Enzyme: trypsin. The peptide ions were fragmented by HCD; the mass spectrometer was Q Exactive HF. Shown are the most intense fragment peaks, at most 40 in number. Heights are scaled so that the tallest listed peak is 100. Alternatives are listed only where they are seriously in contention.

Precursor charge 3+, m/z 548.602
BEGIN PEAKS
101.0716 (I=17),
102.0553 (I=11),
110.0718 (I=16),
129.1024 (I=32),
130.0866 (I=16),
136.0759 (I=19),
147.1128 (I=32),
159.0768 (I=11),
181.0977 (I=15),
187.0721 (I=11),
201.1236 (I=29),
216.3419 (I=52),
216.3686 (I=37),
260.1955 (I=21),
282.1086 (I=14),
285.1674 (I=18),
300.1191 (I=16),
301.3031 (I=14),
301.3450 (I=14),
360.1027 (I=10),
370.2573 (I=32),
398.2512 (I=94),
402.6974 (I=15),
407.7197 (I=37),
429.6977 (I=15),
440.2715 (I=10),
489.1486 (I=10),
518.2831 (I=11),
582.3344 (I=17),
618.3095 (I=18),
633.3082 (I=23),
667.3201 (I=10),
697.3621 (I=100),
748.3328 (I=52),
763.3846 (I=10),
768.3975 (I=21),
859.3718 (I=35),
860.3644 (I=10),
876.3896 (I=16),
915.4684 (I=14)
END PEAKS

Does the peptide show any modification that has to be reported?
Nope.

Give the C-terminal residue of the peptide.
Lysine, i.e. K.

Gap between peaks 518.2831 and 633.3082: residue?
The peaks are 115.0251 apart, matching aspartate (D) with residue mass 115.0269.

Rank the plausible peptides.
RQLPSDAQDDEELK - 0.99

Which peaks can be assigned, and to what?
{"101.0716": "imm. Q", "102.0553": "imm. E", "129.1024": "y1-H2O", "130.0866": "y1-NH3", "147.1128": "y1", "159.0768": "DA-CO internal", "187.0721": "DA internal", "260.1955": "y2", "282.1086": "PSD-H2O internal", "285.1674": "b2", "300.1191": "PSD internal", "360.1027": "DDE internal", "370.2573": "a3", "398.2512": "b3", "429.6977": "y7-H2O^2", "489.1486": "DDEE internal", "518.2831": "y4", "582.3344": "b5", "633.3082": "y5", "697.3621": "b6", "748.3328": "y6", "768.3975": "b7", "859.3718": "y7-NH3", "876.3896": "y7"}

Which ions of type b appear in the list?
b2, b3, b5, b6 and b7.

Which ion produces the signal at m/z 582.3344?
That peak, m/z 582.3344, is b5: the first 5 residues (RQLPS), charge 1+.

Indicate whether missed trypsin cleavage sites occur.
1: after R1.